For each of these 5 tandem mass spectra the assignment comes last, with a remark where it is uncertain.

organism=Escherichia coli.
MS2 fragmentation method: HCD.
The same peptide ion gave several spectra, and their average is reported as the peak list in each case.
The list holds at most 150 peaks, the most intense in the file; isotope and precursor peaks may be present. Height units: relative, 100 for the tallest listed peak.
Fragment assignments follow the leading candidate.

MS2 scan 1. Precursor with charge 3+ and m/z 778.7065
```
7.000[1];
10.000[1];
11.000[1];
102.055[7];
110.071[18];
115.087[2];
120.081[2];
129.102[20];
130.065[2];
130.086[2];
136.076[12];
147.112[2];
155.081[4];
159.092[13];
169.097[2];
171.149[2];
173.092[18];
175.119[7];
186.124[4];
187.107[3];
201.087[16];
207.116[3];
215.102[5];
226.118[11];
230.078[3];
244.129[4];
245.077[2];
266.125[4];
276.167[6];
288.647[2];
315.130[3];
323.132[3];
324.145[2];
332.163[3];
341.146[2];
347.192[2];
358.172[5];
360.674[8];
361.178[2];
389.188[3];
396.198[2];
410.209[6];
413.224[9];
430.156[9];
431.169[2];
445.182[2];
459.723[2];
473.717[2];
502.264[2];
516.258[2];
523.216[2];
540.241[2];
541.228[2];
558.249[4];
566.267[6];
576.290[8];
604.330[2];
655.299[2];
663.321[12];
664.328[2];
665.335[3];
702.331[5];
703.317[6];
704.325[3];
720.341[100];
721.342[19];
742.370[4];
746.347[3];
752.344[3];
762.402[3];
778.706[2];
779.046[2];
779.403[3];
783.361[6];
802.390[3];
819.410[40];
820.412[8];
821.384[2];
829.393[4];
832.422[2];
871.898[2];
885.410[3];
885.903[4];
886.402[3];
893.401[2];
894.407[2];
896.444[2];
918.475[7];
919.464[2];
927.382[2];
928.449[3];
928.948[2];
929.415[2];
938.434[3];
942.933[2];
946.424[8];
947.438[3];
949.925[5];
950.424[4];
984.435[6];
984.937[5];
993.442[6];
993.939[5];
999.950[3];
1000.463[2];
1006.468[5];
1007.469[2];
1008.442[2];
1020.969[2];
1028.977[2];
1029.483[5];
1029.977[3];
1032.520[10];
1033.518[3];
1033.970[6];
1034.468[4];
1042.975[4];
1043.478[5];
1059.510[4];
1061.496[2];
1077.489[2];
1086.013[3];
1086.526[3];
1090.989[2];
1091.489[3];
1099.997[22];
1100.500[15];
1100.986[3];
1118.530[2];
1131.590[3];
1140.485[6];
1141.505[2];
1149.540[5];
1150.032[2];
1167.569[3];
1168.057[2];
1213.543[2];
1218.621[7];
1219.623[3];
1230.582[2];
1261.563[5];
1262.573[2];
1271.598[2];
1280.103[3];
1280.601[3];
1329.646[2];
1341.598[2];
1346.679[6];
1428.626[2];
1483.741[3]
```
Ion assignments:
110.071  imm H
136.076  imm Y
159.092  imm W
169.097  internal SV-H2O
175.119  y1
187.107  internal SV
207.116  y3++
226.118  internal VGS-H2O
244.129  internal VGS
266.125  internal HQ
276.167  y2
288.647  y4++
324.145  internal WH
332.163  y5++
360.674  y6++
361.178  y6++ iso1
396.198  y3-NH3
410.209  y7++
413.224  y3
445.182  internal GSYH
576.290  y4
663.321  y5
664.328  y5 iso1
665.335  y12-NH3++
702.331  y6-H2O
703.317  y6-NH3
704.325  y6-NH3 iso1
720.341  y6
721.342  y6 iso1
742.370  y13++
778.706  prec+++
779.046  prec+++ iso1
802.390  y7-NH3
819.410  y7
820.412  y7 iso1
918.475  y8
919.464  y8 iso1
928.449  y15++
928.948  y15++ iso1
1020.969  b17-H2O++
1029.483  y17++
1029.977  y17++ iso1
1032.520  y9
1033.518  y9 iso1
1131.590  y10
1167.569  prec++
1168.057  prec++ iso1
1218.621  y11
1219.623  y11 iso1
1329.646  y12-NH3
1346.679  y12
1483.741  y13
Peptide call: YLSDWWHQSVNVVGSYHTR
Certainty: 99%
Other contenders: -
Formula: C107H148N30O30
Bond coverage: 15 of 18
Protein's organism: Escherichia coli

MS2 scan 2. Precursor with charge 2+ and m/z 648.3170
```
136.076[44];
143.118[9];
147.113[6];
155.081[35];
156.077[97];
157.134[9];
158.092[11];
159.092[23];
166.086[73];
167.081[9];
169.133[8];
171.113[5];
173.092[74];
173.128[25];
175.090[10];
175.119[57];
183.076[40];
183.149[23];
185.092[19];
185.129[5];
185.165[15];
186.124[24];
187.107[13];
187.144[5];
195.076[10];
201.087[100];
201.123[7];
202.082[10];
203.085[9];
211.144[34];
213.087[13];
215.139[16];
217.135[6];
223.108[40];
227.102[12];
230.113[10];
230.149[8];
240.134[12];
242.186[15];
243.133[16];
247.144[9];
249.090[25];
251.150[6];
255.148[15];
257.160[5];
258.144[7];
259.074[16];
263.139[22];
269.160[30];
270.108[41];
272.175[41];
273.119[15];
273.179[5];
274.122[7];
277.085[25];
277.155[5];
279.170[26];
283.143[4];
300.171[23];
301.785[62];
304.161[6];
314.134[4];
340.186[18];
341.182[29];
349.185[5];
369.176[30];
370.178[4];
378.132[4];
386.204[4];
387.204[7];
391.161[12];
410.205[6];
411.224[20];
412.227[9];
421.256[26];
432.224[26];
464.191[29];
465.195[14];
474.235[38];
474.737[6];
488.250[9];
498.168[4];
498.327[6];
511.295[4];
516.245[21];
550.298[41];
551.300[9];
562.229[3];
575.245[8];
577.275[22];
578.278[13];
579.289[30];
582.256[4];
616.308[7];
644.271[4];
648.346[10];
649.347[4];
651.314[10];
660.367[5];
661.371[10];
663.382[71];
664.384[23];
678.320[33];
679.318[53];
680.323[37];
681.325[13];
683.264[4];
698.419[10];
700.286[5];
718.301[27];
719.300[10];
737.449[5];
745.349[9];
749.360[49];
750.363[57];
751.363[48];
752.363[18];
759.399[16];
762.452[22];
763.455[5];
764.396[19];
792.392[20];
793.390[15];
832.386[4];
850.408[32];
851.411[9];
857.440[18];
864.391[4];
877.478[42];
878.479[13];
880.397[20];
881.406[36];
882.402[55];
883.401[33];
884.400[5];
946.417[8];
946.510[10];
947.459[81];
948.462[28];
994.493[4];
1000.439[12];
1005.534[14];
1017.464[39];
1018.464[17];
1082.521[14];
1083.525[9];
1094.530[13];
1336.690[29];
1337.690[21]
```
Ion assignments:
159.092  imm W
166.086  y1
272.175  a2
273.179  a2 iso1
279.170  y2
300.171  b2
387.204  b3
488.250  b4
616.308  b5
745.349  b6
832.386  b7
946.417  b8
1000.439  b9-NH3
1017.464  b9
1018.464  b9 iso1
Peptide call: WLSTQESNALF
Certainty: 90%
Other contenders: -
Formula: C59H86N14O19
Bond coverage: 9 of 10
Protein's organism: Escherichia coli

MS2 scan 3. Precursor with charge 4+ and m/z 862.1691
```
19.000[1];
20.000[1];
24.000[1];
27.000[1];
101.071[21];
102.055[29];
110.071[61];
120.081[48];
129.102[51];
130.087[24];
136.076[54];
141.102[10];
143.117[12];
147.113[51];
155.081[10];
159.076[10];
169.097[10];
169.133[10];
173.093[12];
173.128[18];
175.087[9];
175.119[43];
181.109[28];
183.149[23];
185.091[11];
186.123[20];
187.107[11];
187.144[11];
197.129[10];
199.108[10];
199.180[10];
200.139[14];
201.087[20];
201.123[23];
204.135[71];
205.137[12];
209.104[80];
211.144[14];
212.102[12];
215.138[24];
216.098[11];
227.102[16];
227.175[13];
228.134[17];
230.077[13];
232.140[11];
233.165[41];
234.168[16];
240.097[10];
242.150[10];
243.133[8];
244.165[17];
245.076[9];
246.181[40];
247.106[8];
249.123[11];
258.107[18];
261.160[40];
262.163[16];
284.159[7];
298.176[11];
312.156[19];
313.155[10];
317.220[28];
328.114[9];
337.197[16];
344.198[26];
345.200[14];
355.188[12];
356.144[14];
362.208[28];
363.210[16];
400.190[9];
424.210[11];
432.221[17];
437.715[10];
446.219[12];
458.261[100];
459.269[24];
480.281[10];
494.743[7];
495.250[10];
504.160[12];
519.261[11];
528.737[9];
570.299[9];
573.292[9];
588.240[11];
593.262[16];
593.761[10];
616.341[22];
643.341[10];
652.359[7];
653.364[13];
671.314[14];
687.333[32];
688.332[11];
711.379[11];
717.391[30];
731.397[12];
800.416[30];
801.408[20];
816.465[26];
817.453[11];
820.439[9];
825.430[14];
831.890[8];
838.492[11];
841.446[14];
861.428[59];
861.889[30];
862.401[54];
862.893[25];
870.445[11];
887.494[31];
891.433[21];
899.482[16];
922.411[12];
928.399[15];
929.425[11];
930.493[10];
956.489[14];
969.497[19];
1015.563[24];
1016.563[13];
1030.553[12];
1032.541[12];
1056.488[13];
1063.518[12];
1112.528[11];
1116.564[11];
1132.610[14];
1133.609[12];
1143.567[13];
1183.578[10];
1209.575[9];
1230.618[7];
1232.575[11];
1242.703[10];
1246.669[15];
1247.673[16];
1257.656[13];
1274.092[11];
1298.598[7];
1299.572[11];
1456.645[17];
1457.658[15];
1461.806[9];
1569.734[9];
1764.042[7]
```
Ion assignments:
101.071  imm Q
102.055  imm E
110.071  imm H
120.081  imm F
129.102  y1-H2O
130.087  y1-NH3
136.076  imm Y
147.113  y1
181.109  y3++
209.104  b2
246.181  y2
312.156  internal PDV
328.114  internal DPD
337.197  b3
356.144  internal PEE
446.219  b8++
458.261  y4
459.269  y4 iso1
494.743  b9++
573.292  y5
687.333  y6
688.332  y6 iso1
711.379  internal PIYSHI
800.416  y7
801.408  b14++
891.433  b8
899.482  y8
1209.575  b21++
1274.092  b22++
Peptide call: HAKPEEQAPIYSHIHF(+0.98)TSDLDEVLNDPDVK
Certainty: 90%
Other contenders: -
Formula: C153H229N39O52
Bond coverage: 14 of 29
Protein's organism: Escherichia coli

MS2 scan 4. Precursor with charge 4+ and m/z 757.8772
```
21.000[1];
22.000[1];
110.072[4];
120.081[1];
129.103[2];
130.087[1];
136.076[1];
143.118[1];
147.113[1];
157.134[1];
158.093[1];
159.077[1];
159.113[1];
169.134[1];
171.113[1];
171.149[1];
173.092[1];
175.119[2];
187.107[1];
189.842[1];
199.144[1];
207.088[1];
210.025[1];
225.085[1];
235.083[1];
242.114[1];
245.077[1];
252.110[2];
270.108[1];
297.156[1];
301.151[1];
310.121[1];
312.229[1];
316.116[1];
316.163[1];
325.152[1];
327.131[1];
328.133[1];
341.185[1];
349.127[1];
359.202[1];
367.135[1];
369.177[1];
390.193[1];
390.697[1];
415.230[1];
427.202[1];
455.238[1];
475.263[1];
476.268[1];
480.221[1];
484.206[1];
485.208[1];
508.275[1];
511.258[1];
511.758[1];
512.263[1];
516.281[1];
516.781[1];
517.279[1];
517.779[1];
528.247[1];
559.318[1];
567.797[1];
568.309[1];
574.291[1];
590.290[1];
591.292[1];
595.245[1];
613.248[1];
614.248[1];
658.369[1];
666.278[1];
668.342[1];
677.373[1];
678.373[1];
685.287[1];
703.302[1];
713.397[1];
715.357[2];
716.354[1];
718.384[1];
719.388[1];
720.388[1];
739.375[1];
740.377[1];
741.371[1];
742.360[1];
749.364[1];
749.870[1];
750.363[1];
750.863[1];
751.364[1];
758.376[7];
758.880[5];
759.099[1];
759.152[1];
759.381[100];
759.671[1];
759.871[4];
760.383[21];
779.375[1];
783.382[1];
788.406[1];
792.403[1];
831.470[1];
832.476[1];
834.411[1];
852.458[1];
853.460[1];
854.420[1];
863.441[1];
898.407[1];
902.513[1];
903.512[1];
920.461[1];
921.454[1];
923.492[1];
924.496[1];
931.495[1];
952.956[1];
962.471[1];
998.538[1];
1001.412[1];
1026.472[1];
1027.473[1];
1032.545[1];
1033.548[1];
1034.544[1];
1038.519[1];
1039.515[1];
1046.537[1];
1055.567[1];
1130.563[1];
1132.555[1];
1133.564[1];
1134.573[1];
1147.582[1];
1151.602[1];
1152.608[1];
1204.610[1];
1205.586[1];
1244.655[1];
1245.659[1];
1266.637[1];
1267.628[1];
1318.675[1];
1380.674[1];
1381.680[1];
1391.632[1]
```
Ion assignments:
110.072  imm H
120.081  imm F
158.093  y1-NH3
171.149  a2
175.119  y1
199.144  b2
511.258  y10-NH3++
511.758  y10-NH3++ iso1
512.263  y10-NH3++ iso2
567.797  y11-NH3++
668.342  y6
739.375  y7
740.377  y7 iso1
750.863  y14-H2O++
751.364  y14-H2O++ iso1
759.871  y14++
852.458  y8
853.460  y8 iso1
923.492  y9
924.496  y9 iso1
1038.519  y10
1039.515  y10 iso1
1151.602  y11
1152.608  y11 iso1
1266.637  y12
1267.628  y12 iso1
Peptide call: VVTGFGHEAGQALSRHN(+0.98)DIDAIAFTGSTR
Certainty: 80%
Other contenders: VVTGFGHEAGQ(+0.98)ALSRHNDIDAIAFTGSTR (prob. 10%)
Protein's organism: Escherichia coli

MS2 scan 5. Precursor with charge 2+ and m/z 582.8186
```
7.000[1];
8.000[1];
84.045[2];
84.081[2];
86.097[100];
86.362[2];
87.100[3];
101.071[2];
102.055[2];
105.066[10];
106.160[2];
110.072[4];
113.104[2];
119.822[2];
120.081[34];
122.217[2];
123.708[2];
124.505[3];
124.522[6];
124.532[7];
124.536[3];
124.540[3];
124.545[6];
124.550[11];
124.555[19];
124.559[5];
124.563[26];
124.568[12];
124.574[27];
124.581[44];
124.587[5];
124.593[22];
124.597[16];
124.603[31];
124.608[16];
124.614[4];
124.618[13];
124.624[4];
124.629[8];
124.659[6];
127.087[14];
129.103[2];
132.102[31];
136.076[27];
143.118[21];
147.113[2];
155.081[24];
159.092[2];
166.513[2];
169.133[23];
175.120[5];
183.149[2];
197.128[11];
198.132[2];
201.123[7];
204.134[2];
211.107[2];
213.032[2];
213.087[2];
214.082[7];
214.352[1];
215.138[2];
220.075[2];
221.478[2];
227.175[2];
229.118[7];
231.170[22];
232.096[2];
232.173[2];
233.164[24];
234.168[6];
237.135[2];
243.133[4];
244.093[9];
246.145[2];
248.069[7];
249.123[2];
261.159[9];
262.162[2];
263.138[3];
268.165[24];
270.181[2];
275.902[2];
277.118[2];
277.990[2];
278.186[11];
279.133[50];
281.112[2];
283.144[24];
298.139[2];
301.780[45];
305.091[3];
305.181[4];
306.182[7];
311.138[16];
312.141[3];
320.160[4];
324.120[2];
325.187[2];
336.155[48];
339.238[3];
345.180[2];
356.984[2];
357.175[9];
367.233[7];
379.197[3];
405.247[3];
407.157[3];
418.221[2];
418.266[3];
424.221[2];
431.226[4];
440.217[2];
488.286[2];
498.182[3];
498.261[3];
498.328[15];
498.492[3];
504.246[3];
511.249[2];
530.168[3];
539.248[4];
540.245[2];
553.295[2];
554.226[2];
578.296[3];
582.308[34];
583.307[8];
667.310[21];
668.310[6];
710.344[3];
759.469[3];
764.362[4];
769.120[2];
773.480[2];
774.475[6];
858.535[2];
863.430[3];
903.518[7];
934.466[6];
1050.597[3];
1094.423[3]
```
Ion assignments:
84.045  imm Q-NH3
86.097  imm L/I
87.100  imm L/I iso1
101.071  imm Q
120.081  imm F
132.102  y1
136.076  imm Y
231.170  y2
232.173  y2 iso1
268.165  internal PVA
270.181  internal VAV
283.144  a2
311.138  b2
312.141  b2 iso1
325.187  internal QPV
357.175  internal IDQ
367.233  internal PVAV
424.221  b3
440.217  internal DQPV
498.328  y5
504.246  internal FIDQ
511.249  a4
539.248  b4
540.245  b4 iso1
667.310  b5
668.310  b5 iso1
764.362  b6
863.430  b7
934.466  b8
Peptide call: YFIDQPVAVL
Certainty: 99%
Other contenders: -
Formula: C57H85N11O15
Bond coverage: 8 of 9
Protein's organism: Escherichia coli